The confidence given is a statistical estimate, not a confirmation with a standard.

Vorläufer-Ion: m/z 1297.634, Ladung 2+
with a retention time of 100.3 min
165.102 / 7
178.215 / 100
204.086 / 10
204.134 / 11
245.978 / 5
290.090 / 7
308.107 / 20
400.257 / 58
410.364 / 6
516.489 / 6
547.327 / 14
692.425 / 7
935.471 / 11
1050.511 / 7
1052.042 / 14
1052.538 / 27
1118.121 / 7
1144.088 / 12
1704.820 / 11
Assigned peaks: 204.13 is y2, 400.26 is y4, 547.33 is y5, 1050.51 is y10, 1052.04 is y20^2, 1144.09 is y22^2, 308.11 is b2, 1052.54 is y20^2 M+1
Top hit: FC[Carbamidomethyl]PSPPALKDGFVQDEGTTFPVGK
Estimated probability: 90%
PTMs: carbamidomethylation on C2
Molecular formula: C118H176N28O36S
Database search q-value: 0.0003
Order taken from the database: F1-C2, P3-S4, P5-Q14, D15-T19, P21-V22, G23-K24

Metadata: Biological source: Macaca mulatta. Conditions of this sample: material: depleted plasma; health: cortical injury of primary motor cortex; time: 14 days after injury (before second infusion). Peptides were produced with trypsin as the protease. Run on Orbitrap Fusion Lumos, fragmented with HCD.